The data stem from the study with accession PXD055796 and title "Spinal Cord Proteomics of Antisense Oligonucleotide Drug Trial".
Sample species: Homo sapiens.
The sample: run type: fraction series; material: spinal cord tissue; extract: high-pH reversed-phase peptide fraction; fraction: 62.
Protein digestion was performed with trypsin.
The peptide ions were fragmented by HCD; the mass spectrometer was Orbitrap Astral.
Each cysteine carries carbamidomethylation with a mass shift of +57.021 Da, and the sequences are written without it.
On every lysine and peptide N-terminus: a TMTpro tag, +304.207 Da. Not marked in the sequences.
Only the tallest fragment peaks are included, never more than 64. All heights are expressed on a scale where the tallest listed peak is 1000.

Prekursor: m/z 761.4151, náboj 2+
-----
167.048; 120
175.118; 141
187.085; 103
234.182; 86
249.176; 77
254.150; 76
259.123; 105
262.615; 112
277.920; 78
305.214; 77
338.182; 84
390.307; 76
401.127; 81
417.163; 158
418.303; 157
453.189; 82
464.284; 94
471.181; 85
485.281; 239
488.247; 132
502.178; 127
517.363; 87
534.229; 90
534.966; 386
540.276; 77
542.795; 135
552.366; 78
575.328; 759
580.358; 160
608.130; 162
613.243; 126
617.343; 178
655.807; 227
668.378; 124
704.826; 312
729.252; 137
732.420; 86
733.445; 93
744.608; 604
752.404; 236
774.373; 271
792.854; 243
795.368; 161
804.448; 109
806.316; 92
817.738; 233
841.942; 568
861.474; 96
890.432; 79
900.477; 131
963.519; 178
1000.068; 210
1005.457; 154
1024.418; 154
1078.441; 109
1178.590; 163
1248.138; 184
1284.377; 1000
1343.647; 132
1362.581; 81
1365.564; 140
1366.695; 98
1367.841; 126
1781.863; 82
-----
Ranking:
1) IVDAEDTWIR - moderate
Observed mass: 1520.816 Da
Peak assignments:
-----
167.048; 120 = none
175.118; 141 = y1
187.085; 103 = none
234.182; 86 = none
249.176; 77 = none
254.150; 76 = none
259.123; 105 = none
262.615; 112 = none
277.920; 78 = none
305.214; 77 = intact tag
338.182; 84 = none
390.307; 76 = none
401.127; 81 = none
417.163; 158 = none
418.303; 157 = none
453.189; 82 = none
464.284; 94 = none
471.181; 85 = none
485.281; 239 = none
488.247; 132 = none
502.178; 127 = none
517.363; 87 = b2
534.229; 90 = none
534.966; 386 = none
540.276; 77 = none
542.795; 135 = none
552.366; 78 = none
575.328; 759 = y4
580.358; 160 = none
608.130; 162 = none
613.243; 126 = none
617.343; 178 = none
655.807; 227 = none
668.378; 124 = none
704.826; 312 = none
729.252; 137 = none
732.420; 86 = none
733.445; 93 = none
744.608; 604 = none
752.404; 236 = p-18(2+)
774.373; 271 = none
792.854; 243 = none
795.368; 161 = none
804.448; 109 = none
806.316; 92 = none
817.738; 233 = none
841.942; 568 = none
861.474; 96 = none
890.432; 79 = y7
900.477; 131 = none
963.519; 178 = none
1000.068; 210 = none
1005.457; 154 = y8
1024.418; 154 = none
1078.441; 109 = none
1178.590; 163 = none
1248.138; 184 = none
1284.377; 1000 = none
1343.647; 132 = none
1362.581; 81 = none
1365.564; 140 = none
1366.695; 98 = none
1367.841; 126 = none
1781.863; 82 = none
-----